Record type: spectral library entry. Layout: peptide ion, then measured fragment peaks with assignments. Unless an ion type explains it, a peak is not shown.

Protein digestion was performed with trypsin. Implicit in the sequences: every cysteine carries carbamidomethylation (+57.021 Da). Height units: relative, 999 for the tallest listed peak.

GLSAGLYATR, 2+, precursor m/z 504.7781
1) 74.061 139 [T immonium]
2) 86.097 999 [L/I immonium]
3) 136.076 200 [Y immonium]
4) 143.119 928 [a2]
5) 171.113 274 [b2]
6) 175.120 169 [y1]
7) 216.100 50 [SAG internal]
8) 240.135 143 [b3-H2O]
9) 258.147 75 [b3]
10) 311.174 61 [b4-H2O]
11) 347.207 73 [y3]
12) 510.268 349 [y4]
13) 623.350 44 [y5]
14) 680.376 389 [y6]
15) 751.415 123 [y7]
16) 838.439 149 [y8]
Probability: 0.99

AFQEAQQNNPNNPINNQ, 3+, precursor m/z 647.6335
1) 147.077 360 [y1]
2) 191.118 999 [a2]
3) 212.103 356 [NP internal]
4) 219.113 316 [b2]
5) 229.093 262 [NN internal]
6) 240.098 175 [QE-H2O internal]
7) 243.109 138 [y2-H2O]
8) 244.093 385 [y2-NH3]
9) 258.109 338 [QE internal]
10) 261.119 499 [y2]
11) 276.135 246 [FQ internal]
12) 311.135 229 [QEA-H2O internal]
13) 325.187 474 [NPI internal]
14) 326.146 628 [NNP internal]
15) 329.145 321 [QEA internal]
16) 347.171 385 [b3]
17) 357.151 166 [y3-H2O]
18) 358.135 508 [y3-NH3]
19) 375.163 382 [y3]
20) 405.180 146 [FQE internal]
21) 440.188 139 [NNPN internal]
22) 476.215 408 [b4]
23) 485.211 138 [QQNN internal]
24) 519.259 260 [a5]
25) 536.285 188 [PNNPI internal]
26) 547.252 463 [b5]
27) 568.276 352 [y5-NH3]
28) 585.300 528 [y5]
29) 675.308 254 [b6]
30) 699.345 142 [y6]
31) 803.369 163 [b7]
32) 893.411 179 [y8-NH3]
33) 910.444 248 [y8]
34) 1014.430 252 [b9-NH3]
35) 1031.452 166 [b9]
Probability: 0.99